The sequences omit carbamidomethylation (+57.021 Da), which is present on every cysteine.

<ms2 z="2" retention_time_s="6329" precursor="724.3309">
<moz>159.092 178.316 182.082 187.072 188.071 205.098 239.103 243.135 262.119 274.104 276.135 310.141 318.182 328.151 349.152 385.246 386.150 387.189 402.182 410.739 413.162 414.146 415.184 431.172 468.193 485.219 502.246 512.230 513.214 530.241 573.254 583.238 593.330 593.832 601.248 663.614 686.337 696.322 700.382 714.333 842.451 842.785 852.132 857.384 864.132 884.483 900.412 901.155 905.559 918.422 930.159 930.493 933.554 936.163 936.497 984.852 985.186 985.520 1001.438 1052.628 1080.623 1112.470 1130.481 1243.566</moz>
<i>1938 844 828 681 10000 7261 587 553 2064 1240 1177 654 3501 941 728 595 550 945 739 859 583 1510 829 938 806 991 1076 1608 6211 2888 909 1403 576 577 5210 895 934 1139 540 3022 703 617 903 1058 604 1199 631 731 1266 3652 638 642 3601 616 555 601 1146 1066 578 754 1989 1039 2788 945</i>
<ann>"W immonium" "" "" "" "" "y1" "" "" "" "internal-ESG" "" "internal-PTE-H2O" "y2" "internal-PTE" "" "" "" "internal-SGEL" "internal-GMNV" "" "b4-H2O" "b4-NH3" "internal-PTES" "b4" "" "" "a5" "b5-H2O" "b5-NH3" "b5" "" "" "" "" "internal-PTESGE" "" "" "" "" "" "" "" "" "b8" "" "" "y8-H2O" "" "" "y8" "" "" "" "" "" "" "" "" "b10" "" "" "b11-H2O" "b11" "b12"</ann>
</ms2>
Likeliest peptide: QGMNVPTESGELW (confidence 0.99)
Elemental formula: C62H94N16O22S; Precursor error: +1.6 ppm; Share of listed intensity explained: 50%; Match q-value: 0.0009; Protein: Pepsin A-5 (PGA5, P0DJD9); Order not fixed by the main ion series: Q1-N4, P6-E8, S9-G10

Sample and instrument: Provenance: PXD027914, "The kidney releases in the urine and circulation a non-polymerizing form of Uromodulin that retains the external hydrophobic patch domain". Biological source: Homo sapiens. The sample: method: Orbitrap Fusion Lumos, chymotrypsin digest, EThcD. Digestion: chymotrypsin. Fragmentation used: HCD.